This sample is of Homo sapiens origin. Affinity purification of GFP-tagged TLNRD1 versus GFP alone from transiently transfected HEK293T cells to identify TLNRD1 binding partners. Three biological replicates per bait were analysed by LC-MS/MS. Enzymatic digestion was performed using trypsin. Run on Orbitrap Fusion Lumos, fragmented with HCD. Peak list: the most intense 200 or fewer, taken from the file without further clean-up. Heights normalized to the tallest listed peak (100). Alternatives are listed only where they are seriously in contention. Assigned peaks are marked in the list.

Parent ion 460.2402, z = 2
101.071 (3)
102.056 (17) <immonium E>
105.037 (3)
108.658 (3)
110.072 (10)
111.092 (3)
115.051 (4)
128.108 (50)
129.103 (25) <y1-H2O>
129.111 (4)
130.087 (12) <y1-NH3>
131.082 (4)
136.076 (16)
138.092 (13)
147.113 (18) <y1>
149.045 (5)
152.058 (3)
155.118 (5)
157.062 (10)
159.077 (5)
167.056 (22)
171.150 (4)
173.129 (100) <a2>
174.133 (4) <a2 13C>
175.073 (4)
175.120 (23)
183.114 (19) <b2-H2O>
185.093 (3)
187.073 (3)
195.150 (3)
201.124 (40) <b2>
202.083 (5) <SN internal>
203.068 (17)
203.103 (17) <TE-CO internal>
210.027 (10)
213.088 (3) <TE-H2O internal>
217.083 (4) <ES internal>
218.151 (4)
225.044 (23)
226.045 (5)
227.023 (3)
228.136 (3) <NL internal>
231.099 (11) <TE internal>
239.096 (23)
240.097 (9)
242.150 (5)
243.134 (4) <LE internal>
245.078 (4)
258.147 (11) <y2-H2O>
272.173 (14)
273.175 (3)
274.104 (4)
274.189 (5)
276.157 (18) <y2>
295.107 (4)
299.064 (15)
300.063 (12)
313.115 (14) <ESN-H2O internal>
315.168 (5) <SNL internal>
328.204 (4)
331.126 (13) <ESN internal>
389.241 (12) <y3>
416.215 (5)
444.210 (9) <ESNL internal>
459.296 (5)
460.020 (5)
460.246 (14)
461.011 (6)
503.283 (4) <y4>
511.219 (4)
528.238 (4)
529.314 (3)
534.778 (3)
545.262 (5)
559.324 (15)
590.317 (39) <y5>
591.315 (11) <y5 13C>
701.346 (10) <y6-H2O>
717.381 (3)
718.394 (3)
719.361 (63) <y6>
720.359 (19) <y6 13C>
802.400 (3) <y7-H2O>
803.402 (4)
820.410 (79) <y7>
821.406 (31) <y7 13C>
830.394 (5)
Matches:
  VTESNLEK | 0.99
Modifications: none
Formula: C38H66N10O16
Calculated monoisotopic mass: 918.4658 Da
Intensity explained: 58%
Bonds covered: 7 of 7
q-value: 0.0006
From protein: Telomere-associated protein RIF1 (RIF1, Q5UIP0)
Organism: Homo sapiens
Measured neutral mass: 918.466 Da